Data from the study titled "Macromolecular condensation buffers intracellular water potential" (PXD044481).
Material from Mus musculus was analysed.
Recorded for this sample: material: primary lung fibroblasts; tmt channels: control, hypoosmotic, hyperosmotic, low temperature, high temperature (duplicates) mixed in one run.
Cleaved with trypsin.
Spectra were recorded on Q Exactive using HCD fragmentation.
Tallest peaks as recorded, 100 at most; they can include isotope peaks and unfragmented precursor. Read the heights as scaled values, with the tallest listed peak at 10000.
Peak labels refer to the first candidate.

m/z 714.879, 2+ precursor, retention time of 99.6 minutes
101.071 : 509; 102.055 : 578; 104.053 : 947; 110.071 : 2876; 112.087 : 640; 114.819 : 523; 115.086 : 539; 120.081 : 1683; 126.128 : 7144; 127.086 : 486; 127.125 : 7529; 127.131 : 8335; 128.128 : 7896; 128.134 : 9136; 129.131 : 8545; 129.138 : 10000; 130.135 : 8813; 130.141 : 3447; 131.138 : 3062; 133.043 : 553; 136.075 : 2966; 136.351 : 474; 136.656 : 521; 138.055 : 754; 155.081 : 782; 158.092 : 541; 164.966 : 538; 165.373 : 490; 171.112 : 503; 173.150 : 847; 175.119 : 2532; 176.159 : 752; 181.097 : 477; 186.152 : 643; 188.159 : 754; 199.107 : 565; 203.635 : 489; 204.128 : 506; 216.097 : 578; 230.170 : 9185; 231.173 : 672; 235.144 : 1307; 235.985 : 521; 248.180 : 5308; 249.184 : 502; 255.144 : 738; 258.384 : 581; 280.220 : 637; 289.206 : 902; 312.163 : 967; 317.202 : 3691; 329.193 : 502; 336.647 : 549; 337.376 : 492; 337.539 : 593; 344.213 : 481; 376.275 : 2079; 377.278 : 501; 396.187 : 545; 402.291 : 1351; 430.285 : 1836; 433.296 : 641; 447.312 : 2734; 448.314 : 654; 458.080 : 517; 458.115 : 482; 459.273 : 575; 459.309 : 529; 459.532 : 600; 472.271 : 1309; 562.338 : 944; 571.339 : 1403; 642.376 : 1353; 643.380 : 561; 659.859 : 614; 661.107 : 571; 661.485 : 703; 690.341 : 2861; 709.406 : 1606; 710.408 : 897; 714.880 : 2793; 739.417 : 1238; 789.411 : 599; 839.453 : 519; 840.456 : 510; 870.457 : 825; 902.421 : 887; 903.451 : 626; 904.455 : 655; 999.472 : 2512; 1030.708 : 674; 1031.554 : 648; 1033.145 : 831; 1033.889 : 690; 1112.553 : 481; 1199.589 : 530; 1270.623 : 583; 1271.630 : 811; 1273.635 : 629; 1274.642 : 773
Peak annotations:
y1	175.12
y3	329.19
y6	690.34
y8	902.42
y9	999.47
y10	1112.55
b1	317.20
b2	430.29
b5	739.42
b6	870.46
y1-NH3	158.09
y2-NH3	255.14
y3-NH3	312.16
a1	289.21
a2	402.29
p++	714.88
immonium M	104.05
immonium R-NH3	112.09
cleaved tag	230.17
tag reporter	126.13
tag reporter	127.13
tag reporter	127.13
tag reporter	128.13
tag reporter	128.13
tag reporter	129.13
tag reporter	129.14
tag reporter	130.14
tag reporter	130.14
tag reporter	131.14
cleaved tag iso1	231.17
Proposed peptide: (tmt)-SLPPDMMVGPR [firm]
Modifications: a TMT 6/10/11-plex tag on the N-terminus
Chemical formula: C59[13C]4H106N15[15N]O17S2
Monoisotopic mass: 1427.7468 Da
Bond coverage: 7 of 10
Taxon: Mus musculus
Residues the ladder does not order: P4-D5, M7-V8, G9-P10